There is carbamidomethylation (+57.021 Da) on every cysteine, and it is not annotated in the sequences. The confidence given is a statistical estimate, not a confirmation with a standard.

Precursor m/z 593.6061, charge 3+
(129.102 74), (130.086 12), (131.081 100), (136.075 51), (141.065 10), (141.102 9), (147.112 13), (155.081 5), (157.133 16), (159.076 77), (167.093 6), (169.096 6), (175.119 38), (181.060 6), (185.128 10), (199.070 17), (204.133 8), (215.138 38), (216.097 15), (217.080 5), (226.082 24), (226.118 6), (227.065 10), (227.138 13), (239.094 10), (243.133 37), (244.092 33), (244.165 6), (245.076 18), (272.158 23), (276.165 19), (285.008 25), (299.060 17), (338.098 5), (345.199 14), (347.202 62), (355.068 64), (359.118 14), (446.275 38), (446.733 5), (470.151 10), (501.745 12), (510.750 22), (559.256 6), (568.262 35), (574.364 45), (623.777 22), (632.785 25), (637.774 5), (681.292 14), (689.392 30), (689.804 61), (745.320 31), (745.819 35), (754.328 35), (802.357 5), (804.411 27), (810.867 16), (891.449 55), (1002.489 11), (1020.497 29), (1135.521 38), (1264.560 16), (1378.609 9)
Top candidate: not identified

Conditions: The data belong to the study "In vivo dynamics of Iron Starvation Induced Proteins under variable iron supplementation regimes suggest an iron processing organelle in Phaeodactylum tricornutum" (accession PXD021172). This sample is of Phaeodactylum tricornutum origin. Conditions of this sample: material: cells. Enzyme used for proteolysis: trypsin. For these measurements the instrument was Q Exactive Plus.